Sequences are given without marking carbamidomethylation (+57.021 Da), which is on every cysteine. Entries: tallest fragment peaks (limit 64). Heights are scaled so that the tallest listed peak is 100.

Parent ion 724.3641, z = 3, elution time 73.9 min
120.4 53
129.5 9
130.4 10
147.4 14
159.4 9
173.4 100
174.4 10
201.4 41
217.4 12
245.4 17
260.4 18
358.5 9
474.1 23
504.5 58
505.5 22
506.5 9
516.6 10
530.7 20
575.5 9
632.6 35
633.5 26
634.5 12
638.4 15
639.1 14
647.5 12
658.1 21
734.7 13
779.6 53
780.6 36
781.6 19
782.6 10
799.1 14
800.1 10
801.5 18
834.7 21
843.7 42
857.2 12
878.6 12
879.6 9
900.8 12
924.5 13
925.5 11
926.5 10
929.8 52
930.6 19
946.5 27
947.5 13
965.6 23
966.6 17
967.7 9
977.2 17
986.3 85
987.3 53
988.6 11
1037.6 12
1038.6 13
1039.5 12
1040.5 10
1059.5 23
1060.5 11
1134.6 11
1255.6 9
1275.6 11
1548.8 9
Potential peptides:
- TVIGDHGDELFSVFGAPFLK with a sodium ion in place of a proton (+21.982 Da); the site is not settled 90%
Taxon: Homo sapiens
Peaks accounted for: {"F immonium": 120.4, "y1": 147.4, "a2": 173.4, "b2": 201.4, "y2": 260.4, "b9++": 474.1, "y4": 504.5, "y4 M+1": 505.5, "b10++": 530.7, "y5": 575.5, "y6": 632.6, "b12++": 647.5, "y18+++": 658.1, "y7": 779.6, "b15++": 799.1, "b16++ or y15-H2O++": 834.7, "y15++": 843.7, "y8": 878.6, "y17++": 929.8, "b9": 946.5, "b9 M+1": 947.5, "y9": 965.6, "y9 M+1": 966.6, "y18-H2O++": 977.2, "y18++": 986.3, "b10": 1059.5, "b10 M+1": 1060.5, "y14": 1548.8}

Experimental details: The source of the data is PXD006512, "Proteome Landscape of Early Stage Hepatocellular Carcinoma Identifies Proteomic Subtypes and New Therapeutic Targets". The analysed material came from Homo sapiens. enzyme=trypsin. The peptide ions were fragmented by HCD; the mass spectrometer was Orbitrap Fusion. The fragment scans are low resolution (about ±0.5 m/z).